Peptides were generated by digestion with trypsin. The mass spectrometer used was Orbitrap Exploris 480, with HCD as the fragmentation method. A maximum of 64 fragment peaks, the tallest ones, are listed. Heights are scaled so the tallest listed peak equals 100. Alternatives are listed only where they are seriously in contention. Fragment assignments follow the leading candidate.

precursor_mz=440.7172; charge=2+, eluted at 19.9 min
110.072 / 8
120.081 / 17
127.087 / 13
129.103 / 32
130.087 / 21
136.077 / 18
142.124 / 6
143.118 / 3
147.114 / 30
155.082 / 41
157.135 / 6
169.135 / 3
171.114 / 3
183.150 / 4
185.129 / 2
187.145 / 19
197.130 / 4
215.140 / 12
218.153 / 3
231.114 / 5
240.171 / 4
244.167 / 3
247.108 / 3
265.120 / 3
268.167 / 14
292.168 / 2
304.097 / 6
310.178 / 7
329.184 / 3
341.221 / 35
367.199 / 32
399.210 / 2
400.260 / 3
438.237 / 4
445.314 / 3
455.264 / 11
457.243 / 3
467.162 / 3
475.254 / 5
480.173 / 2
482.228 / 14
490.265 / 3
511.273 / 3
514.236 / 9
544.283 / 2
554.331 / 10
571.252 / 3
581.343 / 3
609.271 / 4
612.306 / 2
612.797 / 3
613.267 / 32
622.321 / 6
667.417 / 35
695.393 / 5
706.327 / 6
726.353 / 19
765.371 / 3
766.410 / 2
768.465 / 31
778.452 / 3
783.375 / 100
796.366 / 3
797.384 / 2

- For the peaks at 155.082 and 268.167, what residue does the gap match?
  A residue mass of 113.084, that of leucine or isoleucine (L/I), matches the observed gap of 113.085.

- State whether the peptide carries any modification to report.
  None.

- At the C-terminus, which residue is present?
  K = lysine.

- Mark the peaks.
  147.114 -> y1; 310.178 -> y2; 367.199 -> y3; 482.228 -> y4; 613.267 -> y5; 726.353 -> y6; 783.375 -> y7; 155.082 -> b2; 268.167 -> b3; 399.210 -> b4; 514.236 -> b5; 571.252 -> b6; 129.103 -> y1-H2O; 130.087 -> y1-NH3; 292.168 -> y2-H2O; 765.371 -> y7-H2O; 127.087 -> a2; 240.171 -> a3; 143.118 -> int. GI-CO; 171.114 -> int. GI; 304.097 -> int. MDG; 467.162 -> int. MDGY; 136.077 -> imm(Y)

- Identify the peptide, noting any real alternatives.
  PGIMDGYK - 99%

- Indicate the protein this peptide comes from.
  Carboxymuconolactone decarboxylase family protein (C3Y92_16975, A0A4P6HQ56, Solidesulfovibrio carbinolicus), residues 24 to 31.